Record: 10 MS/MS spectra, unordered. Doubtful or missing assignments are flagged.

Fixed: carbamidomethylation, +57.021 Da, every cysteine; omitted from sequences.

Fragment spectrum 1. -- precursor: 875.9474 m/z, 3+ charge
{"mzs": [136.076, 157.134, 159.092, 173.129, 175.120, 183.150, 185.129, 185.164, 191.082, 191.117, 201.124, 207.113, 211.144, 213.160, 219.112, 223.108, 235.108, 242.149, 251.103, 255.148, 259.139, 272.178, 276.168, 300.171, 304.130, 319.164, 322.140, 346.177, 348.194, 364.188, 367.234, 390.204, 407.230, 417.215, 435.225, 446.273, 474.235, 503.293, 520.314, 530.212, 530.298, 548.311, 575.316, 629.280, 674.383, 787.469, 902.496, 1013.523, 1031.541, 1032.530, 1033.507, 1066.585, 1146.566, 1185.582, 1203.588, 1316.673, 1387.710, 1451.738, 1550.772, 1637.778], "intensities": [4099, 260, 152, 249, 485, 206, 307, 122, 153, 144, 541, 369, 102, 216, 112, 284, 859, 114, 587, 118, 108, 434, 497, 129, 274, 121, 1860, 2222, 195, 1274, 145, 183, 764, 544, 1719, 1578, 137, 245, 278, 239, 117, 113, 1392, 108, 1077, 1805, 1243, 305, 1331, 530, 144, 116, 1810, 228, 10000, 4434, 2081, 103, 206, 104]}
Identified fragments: no ion series assigned
Match: unassigned

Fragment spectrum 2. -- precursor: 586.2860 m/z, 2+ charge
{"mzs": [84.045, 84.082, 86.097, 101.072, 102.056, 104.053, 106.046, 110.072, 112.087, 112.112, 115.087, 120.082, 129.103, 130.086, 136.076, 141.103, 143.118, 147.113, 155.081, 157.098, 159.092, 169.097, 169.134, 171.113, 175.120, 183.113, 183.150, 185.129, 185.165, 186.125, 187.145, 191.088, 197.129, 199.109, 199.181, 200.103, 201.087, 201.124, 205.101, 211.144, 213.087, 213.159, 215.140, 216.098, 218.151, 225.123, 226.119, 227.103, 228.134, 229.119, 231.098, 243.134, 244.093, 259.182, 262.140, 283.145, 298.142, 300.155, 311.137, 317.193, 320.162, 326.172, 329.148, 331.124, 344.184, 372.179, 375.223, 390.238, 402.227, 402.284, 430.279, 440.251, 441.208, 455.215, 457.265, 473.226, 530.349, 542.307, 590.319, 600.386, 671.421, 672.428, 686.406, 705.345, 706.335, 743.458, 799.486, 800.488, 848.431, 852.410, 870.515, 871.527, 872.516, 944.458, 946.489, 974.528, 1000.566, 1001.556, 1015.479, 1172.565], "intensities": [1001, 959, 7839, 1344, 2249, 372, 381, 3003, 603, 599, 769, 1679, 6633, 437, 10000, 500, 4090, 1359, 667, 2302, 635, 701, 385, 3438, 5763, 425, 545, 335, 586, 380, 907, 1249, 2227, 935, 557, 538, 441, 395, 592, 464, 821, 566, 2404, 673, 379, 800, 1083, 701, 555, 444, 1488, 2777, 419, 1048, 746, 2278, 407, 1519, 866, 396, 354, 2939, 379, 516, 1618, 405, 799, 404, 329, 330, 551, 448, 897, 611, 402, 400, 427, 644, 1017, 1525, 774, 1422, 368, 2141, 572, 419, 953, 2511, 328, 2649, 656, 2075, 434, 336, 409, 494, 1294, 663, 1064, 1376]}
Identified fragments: no ion series assigned
Match: unassigned

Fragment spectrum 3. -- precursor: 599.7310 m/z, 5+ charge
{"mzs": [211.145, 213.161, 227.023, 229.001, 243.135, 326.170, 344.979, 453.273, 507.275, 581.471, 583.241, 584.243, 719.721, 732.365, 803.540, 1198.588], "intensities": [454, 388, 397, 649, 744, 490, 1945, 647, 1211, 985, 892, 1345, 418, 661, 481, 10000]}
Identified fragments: no ion series assigned
Match: no reliable match

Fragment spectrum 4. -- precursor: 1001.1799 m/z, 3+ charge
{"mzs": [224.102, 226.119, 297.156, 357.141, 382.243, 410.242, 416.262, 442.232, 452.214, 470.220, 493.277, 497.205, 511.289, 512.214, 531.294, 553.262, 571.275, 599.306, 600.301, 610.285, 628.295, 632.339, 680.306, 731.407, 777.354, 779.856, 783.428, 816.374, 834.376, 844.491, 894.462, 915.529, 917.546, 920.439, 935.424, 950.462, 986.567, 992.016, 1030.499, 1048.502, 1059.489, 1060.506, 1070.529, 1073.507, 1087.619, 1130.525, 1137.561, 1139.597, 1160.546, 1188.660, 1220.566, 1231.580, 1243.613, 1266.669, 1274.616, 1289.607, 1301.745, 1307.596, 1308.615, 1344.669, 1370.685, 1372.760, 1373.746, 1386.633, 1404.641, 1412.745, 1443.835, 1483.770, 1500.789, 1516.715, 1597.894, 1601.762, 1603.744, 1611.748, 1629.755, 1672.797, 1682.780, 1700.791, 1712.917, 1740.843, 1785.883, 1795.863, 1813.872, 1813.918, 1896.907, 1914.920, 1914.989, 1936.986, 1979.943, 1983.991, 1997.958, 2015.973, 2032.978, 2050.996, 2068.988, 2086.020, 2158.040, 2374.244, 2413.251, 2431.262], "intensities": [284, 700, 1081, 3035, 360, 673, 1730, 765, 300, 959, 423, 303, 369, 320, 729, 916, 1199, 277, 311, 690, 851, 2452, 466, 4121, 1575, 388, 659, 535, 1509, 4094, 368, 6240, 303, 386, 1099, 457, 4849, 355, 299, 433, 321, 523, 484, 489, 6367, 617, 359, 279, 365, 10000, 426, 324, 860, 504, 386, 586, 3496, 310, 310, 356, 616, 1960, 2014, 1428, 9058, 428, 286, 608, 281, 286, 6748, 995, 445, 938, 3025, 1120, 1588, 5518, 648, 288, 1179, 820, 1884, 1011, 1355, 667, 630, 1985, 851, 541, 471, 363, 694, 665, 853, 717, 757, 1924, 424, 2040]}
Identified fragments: no ion series assigned
Match: no confident match

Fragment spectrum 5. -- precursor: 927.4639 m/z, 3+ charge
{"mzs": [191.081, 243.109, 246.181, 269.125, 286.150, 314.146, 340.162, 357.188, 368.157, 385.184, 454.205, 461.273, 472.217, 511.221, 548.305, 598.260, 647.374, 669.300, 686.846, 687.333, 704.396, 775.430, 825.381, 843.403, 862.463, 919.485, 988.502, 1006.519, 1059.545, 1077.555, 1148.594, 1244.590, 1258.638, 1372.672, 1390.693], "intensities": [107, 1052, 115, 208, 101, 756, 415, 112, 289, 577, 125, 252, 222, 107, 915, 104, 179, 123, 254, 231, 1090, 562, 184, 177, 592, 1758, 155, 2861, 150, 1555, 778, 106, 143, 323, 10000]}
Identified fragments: no ion series assigned
Match: unassigned

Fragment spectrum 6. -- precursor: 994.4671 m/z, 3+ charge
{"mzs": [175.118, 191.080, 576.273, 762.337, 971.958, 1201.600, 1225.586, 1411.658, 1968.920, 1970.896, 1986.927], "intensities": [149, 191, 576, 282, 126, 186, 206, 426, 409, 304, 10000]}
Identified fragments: no ion series assigned
Match: no reliable match

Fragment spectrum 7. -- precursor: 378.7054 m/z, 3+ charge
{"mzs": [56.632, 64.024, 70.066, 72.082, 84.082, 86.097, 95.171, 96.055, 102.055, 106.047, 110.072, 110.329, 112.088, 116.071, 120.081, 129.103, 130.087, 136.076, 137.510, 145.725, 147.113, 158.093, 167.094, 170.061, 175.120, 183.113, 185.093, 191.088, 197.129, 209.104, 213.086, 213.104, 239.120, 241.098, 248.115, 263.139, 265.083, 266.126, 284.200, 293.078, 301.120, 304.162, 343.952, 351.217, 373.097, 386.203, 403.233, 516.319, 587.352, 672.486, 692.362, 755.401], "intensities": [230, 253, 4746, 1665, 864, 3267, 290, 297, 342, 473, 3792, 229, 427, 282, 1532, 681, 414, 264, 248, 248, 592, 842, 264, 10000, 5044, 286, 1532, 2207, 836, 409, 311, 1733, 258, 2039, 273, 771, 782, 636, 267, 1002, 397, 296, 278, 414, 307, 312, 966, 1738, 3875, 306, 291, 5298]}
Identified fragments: no ion series assigned
Match: unassigned

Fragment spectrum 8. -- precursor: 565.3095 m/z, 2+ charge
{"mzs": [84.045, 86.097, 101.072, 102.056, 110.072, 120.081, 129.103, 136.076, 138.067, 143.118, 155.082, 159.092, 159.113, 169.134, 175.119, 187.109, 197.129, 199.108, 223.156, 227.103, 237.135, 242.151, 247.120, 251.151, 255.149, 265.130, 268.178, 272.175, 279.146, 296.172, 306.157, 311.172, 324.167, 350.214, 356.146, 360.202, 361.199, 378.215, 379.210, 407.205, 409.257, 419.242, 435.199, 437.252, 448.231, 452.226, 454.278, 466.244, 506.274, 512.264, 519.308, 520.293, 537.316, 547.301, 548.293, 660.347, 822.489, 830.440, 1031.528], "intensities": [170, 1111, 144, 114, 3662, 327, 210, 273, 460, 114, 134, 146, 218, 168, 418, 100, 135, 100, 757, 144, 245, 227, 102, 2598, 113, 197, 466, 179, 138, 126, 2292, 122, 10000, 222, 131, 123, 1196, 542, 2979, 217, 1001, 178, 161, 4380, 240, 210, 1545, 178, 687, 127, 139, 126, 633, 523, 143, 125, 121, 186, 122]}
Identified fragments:
- 120.081: immonium F
- 175.119: y1
- 199.108: b2
- 255.149: y2-NH3
- 272.175: y2
- 378.215: y6-H2O^2
- 379.210: b7^2
- 506.274: y9-NH3^2
- 520.293: y4
Match: TPTGPRFTPR (50%)

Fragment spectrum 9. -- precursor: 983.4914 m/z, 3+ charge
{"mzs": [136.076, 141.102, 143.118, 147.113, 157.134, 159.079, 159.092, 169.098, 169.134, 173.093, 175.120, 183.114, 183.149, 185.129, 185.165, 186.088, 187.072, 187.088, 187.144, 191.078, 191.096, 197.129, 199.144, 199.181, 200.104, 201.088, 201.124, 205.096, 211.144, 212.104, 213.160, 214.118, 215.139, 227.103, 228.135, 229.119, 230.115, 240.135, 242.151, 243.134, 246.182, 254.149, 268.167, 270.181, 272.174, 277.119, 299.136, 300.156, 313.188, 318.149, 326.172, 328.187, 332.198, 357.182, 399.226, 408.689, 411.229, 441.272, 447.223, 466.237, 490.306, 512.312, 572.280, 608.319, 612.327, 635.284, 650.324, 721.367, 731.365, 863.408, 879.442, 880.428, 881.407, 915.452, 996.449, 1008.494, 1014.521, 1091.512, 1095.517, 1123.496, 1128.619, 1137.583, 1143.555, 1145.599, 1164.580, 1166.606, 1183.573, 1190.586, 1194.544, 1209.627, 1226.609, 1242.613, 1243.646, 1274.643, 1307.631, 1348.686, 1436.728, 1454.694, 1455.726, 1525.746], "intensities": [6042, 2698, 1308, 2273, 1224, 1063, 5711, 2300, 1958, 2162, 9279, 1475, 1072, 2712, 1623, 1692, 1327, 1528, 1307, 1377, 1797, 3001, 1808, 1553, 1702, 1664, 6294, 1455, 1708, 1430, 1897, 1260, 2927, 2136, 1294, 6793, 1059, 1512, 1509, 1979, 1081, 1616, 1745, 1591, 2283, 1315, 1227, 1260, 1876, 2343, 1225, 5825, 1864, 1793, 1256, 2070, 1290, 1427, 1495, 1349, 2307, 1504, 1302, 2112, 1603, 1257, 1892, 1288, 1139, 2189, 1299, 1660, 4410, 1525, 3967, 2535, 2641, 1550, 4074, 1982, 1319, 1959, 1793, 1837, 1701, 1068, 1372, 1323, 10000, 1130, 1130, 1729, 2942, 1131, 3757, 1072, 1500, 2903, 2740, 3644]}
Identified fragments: no ion series assigned
Match: no confident match

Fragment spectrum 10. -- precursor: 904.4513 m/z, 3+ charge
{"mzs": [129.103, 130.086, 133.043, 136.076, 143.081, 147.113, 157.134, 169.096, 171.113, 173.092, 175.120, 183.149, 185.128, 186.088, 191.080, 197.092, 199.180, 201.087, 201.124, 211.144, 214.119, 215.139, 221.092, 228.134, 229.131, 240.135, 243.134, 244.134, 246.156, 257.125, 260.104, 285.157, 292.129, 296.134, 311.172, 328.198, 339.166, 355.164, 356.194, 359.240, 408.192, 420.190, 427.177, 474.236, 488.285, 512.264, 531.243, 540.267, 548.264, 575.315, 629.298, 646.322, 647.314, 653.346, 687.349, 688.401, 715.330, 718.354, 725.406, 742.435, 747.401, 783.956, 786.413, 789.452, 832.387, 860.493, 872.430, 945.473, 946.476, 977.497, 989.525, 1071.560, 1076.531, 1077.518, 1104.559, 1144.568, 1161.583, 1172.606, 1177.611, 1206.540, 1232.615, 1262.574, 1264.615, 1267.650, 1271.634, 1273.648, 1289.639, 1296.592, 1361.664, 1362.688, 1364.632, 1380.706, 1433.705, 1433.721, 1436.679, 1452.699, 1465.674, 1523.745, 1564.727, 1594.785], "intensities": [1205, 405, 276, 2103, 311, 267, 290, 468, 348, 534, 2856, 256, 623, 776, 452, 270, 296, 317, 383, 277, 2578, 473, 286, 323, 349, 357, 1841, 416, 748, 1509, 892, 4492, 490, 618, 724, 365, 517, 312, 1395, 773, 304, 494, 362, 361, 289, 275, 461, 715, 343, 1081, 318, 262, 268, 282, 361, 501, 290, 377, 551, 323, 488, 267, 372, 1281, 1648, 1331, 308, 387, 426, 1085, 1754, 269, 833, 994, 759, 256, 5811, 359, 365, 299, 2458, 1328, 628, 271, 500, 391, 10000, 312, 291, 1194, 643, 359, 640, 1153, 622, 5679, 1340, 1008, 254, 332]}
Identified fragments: no ion series assigned
Match: no confident match

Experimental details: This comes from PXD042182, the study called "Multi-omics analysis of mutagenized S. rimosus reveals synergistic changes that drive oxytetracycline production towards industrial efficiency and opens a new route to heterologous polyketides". The material is from Streptomyces rimosus subsp. rimosus. Proteins were cut into peptides with trypsin. Measured on Q Exactive HF. Multiply charged fragments may be listed at their singly charged m/z, since the data were charge-deconvoluted.